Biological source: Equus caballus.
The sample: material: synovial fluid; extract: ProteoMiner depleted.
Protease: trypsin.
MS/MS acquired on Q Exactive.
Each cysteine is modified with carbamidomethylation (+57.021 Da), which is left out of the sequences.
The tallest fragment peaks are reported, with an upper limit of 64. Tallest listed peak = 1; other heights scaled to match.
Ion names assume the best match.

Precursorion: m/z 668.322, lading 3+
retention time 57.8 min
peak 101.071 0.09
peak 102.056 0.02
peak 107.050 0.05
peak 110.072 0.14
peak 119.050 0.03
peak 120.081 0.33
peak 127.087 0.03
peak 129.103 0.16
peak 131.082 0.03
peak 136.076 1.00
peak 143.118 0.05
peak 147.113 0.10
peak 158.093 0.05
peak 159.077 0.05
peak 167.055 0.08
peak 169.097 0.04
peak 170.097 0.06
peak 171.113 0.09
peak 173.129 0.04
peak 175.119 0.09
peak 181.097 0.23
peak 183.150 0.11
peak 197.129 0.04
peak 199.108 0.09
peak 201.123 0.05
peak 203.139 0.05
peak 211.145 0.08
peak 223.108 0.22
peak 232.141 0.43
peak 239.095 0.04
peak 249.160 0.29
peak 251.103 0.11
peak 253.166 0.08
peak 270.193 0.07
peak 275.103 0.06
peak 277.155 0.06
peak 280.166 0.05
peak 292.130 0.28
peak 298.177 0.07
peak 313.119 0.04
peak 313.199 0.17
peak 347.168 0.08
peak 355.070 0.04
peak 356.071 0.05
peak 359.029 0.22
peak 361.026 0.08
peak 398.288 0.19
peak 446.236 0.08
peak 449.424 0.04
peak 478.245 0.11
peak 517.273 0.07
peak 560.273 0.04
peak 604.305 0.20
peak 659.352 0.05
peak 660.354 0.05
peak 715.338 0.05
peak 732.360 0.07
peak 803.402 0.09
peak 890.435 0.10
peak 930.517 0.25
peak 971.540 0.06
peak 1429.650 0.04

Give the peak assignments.
175.12 (y1) | 232.14 (y2) | 347.17 (y3) | 446.24 (y4) | 517.27 (y5) | 604.31 (y6) | 732.36 (y7) | 803.40 (y8) | 890.44 (y9) | 277.16 (b2) | 158.09 (y1-NH3) | 715.34 (y7-NH3) | 249.16 (a2) | 131.08 (int(SA-CO)) | 143.12 (int(AV-CO)) | 159.08 (int(SA)) | 171.11 (int(AV)) | 173.13 (int(TV-CO)) | 181.10 (int(PT-H2O)) | 183.15 (int(IP-CO)) | 199.11 (int(PT)) | 201.12 (int(TV)) | 211.15 (int(IP)) | 223.11 (int(YS-CO)) | 251.10 (int(YS)) | 280.17 (int(PTV-H2O)) | 298.18 (int(PTV)) | 560.27 (int(PTVFD)) | 101.07 (Imm-Q) | 120.08 (Imm-F) | 136.08 (Imm-Y)

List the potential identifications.
* YIPTVFDNYSAQSAVDGR: 99%

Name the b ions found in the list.
b2.